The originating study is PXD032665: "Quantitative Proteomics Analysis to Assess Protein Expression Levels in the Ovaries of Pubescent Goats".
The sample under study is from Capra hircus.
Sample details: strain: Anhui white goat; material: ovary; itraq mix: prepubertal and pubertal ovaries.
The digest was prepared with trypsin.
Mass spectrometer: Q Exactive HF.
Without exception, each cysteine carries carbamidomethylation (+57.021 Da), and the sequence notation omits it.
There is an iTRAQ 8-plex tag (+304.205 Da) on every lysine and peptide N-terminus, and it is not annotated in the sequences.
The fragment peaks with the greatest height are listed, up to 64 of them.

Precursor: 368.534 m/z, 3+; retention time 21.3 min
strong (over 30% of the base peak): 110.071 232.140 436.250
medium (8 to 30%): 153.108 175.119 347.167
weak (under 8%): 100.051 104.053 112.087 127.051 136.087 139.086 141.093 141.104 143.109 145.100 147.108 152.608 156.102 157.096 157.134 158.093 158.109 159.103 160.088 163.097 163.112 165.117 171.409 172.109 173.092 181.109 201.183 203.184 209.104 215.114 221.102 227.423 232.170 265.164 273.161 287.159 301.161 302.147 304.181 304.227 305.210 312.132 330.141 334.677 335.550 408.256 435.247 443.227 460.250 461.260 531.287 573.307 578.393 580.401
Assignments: 175.119 [y1 +R]; 232.140 [y2 +G]; 347.167 [y3 +N[+0.9840]]; 460.250 [y4 +I]; 531.287 [y5 +A]; 334.677 [y6(2+) +H]; 436.250 [b1 +M]; 573.307 [b2 +H]; 287.159 [b2(2+)]; 158.093 [y1-NH3]; 215.114 [y2-NH3]; 330.141 [y3-NH3]; 443.227 [y4-NH3]; 408.256 [a1]; 181.109 [internal HA-CO]; 209.104 [internal HA]; 104.053 [imm. M]; 110.071 [imm. H]; 112.087 [imm. R-NH3]; 305.210 [cleaved tag]
Match: MHAIN[+0.9840]GR, confident, 99%
Modifications: deamidation on N5; Chemical formula: C39[13C]7H78N15[15N]O13S; Backbone bonds with an ion: 6 of 6; Stretches of unproven order: none